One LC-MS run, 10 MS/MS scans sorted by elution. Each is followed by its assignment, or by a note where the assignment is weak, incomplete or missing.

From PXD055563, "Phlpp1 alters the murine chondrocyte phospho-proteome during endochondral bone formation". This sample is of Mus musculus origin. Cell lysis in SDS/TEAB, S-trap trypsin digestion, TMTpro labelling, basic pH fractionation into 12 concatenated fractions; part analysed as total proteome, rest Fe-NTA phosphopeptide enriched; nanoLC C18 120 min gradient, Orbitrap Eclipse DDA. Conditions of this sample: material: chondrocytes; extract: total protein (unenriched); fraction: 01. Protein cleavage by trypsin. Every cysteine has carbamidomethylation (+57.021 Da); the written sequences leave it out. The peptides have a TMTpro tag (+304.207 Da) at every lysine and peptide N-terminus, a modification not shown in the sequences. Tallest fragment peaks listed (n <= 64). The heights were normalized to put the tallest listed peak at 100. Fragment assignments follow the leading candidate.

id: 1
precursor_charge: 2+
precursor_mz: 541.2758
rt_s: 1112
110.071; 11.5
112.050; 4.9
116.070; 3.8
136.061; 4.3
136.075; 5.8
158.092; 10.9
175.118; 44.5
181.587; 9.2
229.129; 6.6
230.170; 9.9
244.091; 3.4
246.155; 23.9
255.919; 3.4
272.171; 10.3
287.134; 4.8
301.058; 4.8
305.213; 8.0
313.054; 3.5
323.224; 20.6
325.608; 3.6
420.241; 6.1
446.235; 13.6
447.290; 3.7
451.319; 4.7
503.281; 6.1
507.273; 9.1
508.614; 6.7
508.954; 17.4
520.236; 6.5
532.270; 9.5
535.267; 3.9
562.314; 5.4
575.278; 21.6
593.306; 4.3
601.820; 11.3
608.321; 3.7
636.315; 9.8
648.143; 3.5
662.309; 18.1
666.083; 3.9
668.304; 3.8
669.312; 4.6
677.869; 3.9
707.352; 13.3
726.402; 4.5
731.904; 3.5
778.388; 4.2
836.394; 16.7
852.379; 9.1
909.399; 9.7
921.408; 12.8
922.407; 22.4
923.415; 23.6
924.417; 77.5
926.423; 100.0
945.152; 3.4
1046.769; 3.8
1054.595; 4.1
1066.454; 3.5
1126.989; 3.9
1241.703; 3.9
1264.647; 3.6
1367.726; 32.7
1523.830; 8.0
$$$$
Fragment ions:
y1-NH3: 158.092
y1: 175.118
y2-NH3: 287.134
cleaved tag: 305.213
b1: 420.241
y4: 446.235
b2: 507.273
parent-H2O++: 532.270
y5: 575.278
a3: 608.321
b3: 636.315
y6: 662.309
b4: 707.352
b5: 778.388
Candidate: DSEAAER, fairly high, 90%
Measured neutral mass: 1080.537 Da

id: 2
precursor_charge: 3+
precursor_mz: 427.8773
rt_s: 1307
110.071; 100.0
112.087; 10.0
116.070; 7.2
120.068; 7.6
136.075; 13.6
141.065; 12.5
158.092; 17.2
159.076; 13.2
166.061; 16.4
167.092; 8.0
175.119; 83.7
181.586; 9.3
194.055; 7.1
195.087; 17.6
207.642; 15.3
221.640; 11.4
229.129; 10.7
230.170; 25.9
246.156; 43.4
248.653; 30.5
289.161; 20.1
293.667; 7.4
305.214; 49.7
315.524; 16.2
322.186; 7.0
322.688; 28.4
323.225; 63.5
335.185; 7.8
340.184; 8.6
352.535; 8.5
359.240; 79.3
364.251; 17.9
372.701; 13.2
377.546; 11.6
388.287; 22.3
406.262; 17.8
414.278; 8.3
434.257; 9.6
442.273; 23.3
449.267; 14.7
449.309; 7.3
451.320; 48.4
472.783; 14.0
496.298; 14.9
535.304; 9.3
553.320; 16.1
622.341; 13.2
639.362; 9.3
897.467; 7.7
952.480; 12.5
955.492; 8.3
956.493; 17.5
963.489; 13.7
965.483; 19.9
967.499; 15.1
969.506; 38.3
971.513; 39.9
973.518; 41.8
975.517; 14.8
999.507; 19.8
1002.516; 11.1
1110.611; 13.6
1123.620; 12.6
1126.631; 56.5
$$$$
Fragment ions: no ion series assigned
Candidate: unknown
Measured neutral mass: 1280.610 Da

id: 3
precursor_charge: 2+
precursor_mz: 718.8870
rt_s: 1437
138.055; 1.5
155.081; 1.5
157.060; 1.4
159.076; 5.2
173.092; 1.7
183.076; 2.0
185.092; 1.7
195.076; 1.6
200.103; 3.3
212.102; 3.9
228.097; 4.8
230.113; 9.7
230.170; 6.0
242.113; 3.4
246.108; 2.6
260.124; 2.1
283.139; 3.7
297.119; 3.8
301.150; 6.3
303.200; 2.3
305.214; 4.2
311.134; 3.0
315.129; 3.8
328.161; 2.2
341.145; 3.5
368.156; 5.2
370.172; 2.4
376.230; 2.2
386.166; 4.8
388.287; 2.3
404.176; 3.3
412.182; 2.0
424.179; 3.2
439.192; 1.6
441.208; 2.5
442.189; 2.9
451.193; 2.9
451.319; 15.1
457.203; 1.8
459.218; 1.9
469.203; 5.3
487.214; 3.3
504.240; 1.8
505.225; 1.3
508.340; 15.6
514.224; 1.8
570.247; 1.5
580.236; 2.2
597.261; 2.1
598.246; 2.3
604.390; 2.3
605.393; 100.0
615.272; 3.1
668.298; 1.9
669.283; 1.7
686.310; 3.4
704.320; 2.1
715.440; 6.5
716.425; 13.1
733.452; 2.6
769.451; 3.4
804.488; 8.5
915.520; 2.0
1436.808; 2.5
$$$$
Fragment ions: no ion series assigned
Candidate: no peptide assigned
Measured neutral mass: 1435.759 Da

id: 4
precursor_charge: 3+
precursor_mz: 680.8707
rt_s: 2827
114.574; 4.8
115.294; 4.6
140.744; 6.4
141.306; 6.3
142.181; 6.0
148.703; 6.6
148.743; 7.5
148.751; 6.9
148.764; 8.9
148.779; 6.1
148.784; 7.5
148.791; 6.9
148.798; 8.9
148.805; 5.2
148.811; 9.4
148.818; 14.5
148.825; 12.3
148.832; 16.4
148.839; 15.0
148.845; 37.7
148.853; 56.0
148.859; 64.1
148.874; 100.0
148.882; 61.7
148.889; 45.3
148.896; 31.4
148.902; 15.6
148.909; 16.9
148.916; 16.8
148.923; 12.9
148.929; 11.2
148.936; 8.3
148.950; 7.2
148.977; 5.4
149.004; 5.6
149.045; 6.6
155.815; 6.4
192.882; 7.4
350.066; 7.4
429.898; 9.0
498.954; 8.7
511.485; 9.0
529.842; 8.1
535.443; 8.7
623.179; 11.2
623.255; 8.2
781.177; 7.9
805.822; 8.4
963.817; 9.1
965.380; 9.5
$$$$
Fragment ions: no ion series assigned
Candidate: no peptide assigned
Measured neutral mass: 2039.590 Da

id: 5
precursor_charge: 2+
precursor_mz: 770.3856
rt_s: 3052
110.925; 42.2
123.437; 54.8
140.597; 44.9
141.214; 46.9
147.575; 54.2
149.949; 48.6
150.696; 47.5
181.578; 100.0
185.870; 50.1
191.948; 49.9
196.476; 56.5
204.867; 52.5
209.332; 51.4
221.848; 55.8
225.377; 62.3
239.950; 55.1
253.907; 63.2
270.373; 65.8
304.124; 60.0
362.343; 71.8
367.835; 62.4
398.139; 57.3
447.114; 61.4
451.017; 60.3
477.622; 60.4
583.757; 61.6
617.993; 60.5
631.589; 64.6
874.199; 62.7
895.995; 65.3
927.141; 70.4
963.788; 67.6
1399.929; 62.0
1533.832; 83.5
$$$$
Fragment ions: no ion series assigned
Candidate: unknown
Measured neutral mass: 1538.757 Da

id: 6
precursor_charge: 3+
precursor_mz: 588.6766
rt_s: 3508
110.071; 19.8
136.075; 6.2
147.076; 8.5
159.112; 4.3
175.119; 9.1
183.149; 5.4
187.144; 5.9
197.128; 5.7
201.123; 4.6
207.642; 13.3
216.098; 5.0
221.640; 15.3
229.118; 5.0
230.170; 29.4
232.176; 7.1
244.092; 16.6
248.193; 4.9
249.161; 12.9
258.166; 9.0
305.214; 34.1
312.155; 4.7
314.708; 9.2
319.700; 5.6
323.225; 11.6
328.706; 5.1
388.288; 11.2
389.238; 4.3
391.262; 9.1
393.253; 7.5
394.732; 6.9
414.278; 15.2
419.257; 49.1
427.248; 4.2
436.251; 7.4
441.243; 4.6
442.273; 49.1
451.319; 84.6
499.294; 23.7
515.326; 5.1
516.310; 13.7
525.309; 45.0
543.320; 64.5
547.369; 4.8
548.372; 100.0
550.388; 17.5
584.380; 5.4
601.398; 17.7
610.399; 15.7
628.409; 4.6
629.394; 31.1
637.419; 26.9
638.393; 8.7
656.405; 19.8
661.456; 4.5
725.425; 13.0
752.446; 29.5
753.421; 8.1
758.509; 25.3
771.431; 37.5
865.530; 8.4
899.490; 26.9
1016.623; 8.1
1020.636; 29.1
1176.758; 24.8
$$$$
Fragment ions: no ion series assigned
Candidate: no confident match
Measured neutral mass: 1763.008 Da

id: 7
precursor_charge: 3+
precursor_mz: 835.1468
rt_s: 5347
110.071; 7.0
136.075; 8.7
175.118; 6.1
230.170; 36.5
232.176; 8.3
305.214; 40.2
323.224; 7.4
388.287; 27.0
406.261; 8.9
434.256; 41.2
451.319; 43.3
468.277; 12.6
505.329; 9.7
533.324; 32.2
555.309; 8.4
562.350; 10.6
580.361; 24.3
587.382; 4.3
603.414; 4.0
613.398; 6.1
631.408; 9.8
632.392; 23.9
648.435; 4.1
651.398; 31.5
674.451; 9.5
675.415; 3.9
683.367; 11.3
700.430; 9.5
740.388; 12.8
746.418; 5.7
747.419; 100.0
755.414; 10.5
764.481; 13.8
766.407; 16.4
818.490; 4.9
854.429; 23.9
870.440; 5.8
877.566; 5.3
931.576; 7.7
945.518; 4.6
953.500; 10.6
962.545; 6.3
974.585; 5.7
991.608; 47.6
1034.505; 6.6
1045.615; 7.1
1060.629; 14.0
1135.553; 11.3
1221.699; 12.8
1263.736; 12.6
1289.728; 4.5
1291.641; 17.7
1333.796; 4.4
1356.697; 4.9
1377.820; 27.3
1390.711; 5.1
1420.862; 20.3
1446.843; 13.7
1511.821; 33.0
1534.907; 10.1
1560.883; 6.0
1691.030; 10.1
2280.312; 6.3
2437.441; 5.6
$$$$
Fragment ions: no ion series assigned
Candidate: no reliable match
Measured neutral mass: 2502.419 Da

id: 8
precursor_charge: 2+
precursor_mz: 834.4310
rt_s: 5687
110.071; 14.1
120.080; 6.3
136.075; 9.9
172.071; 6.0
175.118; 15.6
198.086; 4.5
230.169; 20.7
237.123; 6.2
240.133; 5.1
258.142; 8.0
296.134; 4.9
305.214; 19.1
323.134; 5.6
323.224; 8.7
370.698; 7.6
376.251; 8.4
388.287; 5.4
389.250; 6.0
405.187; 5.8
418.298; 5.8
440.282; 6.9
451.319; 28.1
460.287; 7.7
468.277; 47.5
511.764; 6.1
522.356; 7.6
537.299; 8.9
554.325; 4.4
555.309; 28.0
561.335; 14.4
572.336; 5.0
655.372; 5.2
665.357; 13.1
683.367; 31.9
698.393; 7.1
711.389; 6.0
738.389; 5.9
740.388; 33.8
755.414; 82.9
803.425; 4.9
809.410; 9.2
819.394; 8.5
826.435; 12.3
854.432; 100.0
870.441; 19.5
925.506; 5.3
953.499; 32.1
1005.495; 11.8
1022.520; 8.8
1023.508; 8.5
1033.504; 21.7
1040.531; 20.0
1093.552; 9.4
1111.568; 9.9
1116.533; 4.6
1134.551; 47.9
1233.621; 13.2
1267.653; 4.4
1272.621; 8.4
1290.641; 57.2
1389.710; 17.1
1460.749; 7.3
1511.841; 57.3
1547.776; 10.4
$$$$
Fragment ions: no ion series assigned
Candidate: unidentified
Measured neutral mass: 1666.847 Da

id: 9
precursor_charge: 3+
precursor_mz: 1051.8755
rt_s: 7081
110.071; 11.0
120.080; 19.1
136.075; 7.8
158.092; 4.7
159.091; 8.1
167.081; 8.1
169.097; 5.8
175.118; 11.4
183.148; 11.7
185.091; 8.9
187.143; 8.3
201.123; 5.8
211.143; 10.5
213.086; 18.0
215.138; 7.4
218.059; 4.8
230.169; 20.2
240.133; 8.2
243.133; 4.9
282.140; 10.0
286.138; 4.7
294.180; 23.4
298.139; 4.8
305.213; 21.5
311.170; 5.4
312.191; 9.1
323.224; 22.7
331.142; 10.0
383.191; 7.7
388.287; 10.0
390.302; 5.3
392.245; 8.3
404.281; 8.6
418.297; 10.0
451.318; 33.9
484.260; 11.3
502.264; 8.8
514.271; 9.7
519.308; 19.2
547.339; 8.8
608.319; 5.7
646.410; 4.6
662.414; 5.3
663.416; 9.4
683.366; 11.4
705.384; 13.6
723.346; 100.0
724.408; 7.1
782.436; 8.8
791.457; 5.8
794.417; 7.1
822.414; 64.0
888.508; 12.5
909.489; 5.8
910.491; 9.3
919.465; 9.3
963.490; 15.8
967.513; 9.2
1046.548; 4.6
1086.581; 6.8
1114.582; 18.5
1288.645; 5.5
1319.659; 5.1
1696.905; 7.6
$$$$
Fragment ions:
imm. F: 120.080
imm. Y: 136.075
cleaved tag: 305.213
b1: 392.245
y1: 451.318
b3: 683.366
b4: 782.436
y4: 791.457
y5: 888.508
b5: 910.491
y14-NH3++: 963.490
b6: 967.513
a7: 1086.581
b7: 1114.582
Candidate: SYQVQGFPAYFLQVDMSPPDQK, fairly high, 90%
Measured neutral mass: 3152.605 Da

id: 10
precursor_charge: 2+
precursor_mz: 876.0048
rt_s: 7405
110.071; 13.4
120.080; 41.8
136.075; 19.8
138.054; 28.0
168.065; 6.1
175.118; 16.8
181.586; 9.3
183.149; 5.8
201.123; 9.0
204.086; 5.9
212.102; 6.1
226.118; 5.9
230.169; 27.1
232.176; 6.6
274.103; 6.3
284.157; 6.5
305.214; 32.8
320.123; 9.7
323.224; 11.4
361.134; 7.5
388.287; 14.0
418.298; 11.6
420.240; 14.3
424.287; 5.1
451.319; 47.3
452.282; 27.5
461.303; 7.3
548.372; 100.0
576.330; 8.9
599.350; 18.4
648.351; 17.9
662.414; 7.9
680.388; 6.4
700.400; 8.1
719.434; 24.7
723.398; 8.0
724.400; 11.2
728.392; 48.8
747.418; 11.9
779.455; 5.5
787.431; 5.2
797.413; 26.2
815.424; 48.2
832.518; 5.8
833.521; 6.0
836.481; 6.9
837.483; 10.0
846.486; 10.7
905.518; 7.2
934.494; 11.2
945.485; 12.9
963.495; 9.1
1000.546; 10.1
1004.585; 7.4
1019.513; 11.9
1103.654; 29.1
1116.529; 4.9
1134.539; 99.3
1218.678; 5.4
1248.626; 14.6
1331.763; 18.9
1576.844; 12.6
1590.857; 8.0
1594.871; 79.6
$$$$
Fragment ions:
imm. F: 120.080
y1: 175.118
cleaved tag: 305.214
b1: 420.240
b3: 648.351
b4: 747.418
b5: 846.486
y9: 905.518
y10: 1004.585
y11: 1103.654
y12: 1218.678
y13: 1331.763
Candidate: DLDVVVVSVAGAFR, fairly high, 90%
Measured neutral mass: 1749.995 Da